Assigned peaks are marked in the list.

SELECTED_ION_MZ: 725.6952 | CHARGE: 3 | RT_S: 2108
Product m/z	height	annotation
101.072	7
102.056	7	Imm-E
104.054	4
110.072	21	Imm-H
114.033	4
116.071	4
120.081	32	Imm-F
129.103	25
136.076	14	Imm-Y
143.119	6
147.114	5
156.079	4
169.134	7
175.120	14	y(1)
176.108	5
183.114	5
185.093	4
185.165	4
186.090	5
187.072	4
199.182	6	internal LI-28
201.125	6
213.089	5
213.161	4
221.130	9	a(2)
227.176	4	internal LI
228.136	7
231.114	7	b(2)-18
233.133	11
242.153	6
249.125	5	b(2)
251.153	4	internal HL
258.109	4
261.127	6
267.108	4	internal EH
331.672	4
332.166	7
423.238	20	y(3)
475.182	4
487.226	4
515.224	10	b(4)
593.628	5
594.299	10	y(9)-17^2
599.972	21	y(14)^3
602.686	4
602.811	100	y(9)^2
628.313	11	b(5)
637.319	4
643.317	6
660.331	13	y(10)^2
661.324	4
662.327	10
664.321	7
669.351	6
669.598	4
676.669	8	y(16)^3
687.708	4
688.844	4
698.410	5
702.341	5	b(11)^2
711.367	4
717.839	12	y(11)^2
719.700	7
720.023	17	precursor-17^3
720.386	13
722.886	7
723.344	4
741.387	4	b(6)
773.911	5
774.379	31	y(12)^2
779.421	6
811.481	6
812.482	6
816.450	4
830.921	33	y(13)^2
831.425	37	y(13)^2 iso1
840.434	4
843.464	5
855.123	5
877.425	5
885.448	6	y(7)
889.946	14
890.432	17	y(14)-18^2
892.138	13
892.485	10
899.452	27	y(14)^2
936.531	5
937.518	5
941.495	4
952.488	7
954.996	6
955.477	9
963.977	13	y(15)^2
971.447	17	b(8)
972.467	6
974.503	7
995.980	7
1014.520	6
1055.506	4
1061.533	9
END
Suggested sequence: FTEHLIDDYRLAYDTFR
Assignment confidence: 0.99
Modified residues: none
Calculated monoisotopic mass: 2174.0433 Da
Error: +9.4 ppm
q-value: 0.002
Observed mass: 2174.064 Da
Order not fixed by the main ion series: Y9-R10, A12-D14, T15-F16

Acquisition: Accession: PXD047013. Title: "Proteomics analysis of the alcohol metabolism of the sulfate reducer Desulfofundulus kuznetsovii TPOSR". Sample origin: Desulfofundulus sp. TPOSR. Sample conditions: strain: TPOSR (DSM 110707); genome: GCF_011393055.1; material: cells; treatment: lactate (20 mM) as electron donor; time: mid-exponential phase. Protease: trypsin. Which instrument and fragmentation? Orbitrap Exploris 480 and HCD.